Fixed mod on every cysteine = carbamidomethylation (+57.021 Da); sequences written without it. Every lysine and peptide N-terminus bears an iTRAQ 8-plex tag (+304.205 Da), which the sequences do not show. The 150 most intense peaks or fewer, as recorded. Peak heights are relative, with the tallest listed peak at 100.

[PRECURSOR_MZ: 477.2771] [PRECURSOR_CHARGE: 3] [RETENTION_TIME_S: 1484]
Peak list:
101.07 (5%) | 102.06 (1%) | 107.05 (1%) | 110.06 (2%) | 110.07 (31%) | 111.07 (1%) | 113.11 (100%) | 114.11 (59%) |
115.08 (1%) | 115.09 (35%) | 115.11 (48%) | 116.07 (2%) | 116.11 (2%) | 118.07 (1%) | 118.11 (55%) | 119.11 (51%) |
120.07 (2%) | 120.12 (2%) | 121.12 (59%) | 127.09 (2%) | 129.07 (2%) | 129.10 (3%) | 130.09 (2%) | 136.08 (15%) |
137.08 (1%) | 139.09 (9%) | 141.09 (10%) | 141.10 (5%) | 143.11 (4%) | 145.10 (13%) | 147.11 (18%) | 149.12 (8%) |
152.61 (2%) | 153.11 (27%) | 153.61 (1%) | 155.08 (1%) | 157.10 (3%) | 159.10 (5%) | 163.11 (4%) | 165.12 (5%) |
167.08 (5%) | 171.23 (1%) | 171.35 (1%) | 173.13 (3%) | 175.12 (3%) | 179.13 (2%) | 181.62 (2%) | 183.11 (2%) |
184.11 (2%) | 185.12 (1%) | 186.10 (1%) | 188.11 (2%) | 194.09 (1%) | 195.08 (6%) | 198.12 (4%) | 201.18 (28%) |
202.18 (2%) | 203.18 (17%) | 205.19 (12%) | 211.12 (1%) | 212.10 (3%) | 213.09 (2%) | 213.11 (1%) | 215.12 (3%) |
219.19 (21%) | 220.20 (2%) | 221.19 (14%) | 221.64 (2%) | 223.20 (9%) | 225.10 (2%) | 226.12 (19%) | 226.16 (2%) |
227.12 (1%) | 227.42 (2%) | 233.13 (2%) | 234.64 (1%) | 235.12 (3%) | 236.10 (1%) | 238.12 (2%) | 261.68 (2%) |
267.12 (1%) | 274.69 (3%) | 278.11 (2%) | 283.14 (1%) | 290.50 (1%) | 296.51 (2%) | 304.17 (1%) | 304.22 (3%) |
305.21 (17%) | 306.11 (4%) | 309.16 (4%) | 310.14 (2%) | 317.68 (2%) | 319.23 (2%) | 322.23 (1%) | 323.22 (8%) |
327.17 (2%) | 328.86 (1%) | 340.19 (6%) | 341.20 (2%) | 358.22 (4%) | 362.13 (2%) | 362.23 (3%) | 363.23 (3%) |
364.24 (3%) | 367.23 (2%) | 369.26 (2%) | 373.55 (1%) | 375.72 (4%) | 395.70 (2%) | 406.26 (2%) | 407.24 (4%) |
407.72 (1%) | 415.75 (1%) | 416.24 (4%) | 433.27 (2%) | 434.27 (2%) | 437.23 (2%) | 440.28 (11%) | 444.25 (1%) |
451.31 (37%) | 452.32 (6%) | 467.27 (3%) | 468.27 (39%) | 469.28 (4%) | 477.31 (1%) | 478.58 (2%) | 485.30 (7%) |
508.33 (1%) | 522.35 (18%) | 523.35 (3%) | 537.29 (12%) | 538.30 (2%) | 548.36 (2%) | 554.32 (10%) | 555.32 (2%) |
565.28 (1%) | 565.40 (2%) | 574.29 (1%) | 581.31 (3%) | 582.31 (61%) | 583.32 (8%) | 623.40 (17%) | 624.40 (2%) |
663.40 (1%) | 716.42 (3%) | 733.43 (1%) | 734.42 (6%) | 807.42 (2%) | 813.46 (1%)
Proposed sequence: YNPQTAK
Chance of being right: 95%
Mods: only the fixed ones; Bonds covered: 5 of 6; Neutral mass: 1428.809 Da
What each peak is: 451.31 y1; 226.16 y1^2+; 522.35 y2; 261.68 y2^2+; 623.40 y3; 468.27 b1; 582.31 b2; 807.42 b4; 367.23 y4-H2O^2+; 415.75 y5-H2O^2+; 416.24 y5-NH3^2+; 565.28 b2-NH3; 440.28 a1; 554.32 a2; 309.16 internal PQT-H2O; 327.17 internal PQT; 101.07 Imm-Q; 136.08 Imm-Y; 305.21 tag ion; 113.11 reporter ion; 114.11 reporter ion; 115.11 reporter ion; 116.11 reporter ion; 118.11 reporter ion; 119.11 reporter ion; 120.12 reporter ion; 121.12 reporter ion; 137.08 Imm-Y isotope; 452.32 y1 isotope; 469.28 b1 isotope; 523.35 y2 isotope; 555.32 a2 isotope; 583.32 b2 isotope; 624.40 y3 isotope

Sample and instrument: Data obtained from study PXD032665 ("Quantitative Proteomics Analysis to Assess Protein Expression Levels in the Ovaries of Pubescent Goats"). Sample source (organism): Capra hircus. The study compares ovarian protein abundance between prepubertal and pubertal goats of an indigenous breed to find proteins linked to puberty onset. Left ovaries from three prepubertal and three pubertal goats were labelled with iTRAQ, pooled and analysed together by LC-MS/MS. The sample: strain: Anhui white goat; material: ovary; itraq mix: prepubertal and pubertal ovaries. Digestion was done with trypsin. What were the spectra measured on? Q Exactive HF.